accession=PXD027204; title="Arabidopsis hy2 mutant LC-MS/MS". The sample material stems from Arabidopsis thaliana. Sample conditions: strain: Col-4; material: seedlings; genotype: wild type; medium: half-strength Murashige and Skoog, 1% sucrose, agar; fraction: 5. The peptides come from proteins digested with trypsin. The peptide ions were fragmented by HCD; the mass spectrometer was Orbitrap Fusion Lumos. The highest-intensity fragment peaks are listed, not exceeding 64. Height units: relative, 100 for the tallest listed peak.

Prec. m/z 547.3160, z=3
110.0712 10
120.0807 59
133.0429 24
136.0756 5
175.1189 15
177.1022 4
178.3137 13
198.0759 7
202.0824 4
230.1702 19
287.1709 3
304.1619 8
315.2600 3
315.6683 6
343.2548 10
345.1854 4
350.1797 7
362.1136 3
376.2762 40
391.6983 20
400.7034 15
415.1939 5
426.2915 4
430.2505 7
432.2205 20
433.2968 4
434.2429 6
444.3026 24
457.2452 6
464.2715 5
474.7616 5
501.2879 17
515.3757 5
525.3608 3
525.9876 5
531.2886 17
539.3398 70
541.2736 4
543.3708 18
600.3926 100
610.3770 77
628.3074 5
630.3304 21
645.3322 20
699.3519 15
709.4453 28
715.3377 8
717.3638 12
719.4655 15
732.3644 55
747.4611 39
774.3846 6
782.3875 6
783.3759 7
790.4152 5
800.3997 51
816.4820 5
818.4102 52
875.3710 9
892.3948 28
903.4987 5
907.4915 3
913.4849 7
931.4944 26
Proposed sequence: (tmt)-EAAESTLVAYK(tmt)
Probability: 0.99
Modifications: a TMT 6/10/11-plex tag on the N-terminus and a TMT 6/10/11-plex tag on K11 | Precursor mass error: +1.7 ppm | Backbone bonds with an ion: 9 of 10 | Precursor neutral mass: 1638.926 Da
Fragment ions: 610.3770: y3, 539.3398: y2, 818.4102: b6, 800.3997: b6-H2O, 376.2762: y1, 709.4453: y4, 931.4944: b7, 630.3304: b4, 230.1702: whole tag, 501.2879: b3, 699.3519: b5-H2O, 717.3638: b5, 913.4849: b7-H2O, 430.2505: b2, 790.4152: a6, 136.0756: Y immonium, 903.4987: a7
Probable second peptide in the scan: (tmt)-ITVGFC(cam)SNVQER, 3+, precursor 546.96. Ions: 175.1189: y1, 304.1619: y2, 432.2205: y3, 444.3026: b2, 531.2886: y4, 543.3708: b3, 600.3926: b4, 645.3322: y5, 732.3644: y6, 747.4611: b5, 892.3948: y7, 907.4915: b6